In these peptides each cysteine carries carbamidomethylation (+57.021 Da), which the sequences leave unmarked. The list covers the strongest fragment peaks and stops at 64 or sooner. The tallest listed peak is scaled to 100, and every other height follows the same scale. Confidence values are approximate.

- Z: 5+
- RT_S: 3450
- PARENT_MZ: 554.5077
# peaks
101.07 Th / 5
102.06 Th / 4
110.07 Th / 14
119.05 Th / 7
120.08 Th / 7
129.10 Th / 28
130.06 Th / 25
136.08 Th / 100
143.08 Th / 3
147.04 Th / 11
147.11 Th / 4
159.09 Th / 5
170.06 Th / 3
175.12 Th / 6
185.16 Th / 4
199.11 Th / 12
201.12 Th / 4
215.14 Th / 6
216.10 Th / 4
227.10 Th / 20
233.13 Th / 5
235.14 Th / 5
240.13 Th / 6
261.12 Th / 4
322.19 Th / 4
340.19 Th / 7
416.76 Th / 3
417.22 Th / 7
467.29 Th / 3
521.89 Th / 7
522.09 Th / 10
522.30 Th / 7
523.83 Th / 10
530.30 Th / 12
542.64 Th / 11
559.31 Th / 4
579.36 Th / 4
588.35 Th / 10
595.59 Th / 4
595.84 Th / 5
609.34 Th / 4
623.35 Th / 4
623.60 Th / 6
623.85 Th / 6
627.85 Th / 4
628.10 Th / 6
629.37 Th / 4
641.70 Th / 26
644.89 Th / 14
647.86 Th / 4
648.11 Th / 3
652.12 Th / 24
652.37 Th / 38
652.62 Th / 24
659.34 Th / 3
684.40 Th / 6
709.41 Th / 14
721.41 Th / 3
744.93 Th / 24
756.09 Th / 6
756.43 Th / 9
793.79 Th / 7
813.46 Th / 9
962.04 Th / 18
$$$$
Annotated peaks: immonium Q (101.07) | immonium E (102.06) | immonium H (110.07) | immonium Y (136.08) | y(1) (175.12) | int TP (199.11) | int LS (201.12) | int LT (215.14) | int SQ (216.10) | int PE (227.10) | a(2) (233.13) | b(2) (261.12) | int IHA (322.19) | int PEL (340.19) | y(7)(2+) (416.76) | y(8)(2+) (467.29) | y(23)(5+) (521.89) | y(23)(5+) 13C (522.09) | y(23)(5+) 13C2 (522.30) | y(9)(2+) (523.83) | y(14)(3+) (542.64) | y(5) (579.36) | y(10)(2+) (588.35) | y(16)(3+) (609.34) | y(17)(3+) (641.70) | y(11)(2+) (644.89) | y(18)(3+) (684.40) | y(12)(2+) (709.41) | y(13)(2+) (744.93) | y(20)(3+) (756.09) | y(20)(3+) 13C (756.43) | y(21)(3+) (793.79) | y(14)(2+) (813.46) | y(17)(2+) (962.04)
Best hit: YPELSQKPSIHAELELTPRPLPPR
Chance of being right: 99%
Mods: none
Elemental formula: C126H202N34O36
Error: +0.0 ppm
Cleavages seen: 17 of 23
Order taken from the database: S5-Q6, S9-I10, P18-R19, P20-P23

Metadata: The sample was sourced from Homo sapiens. How were the ions fragmented? By HCD.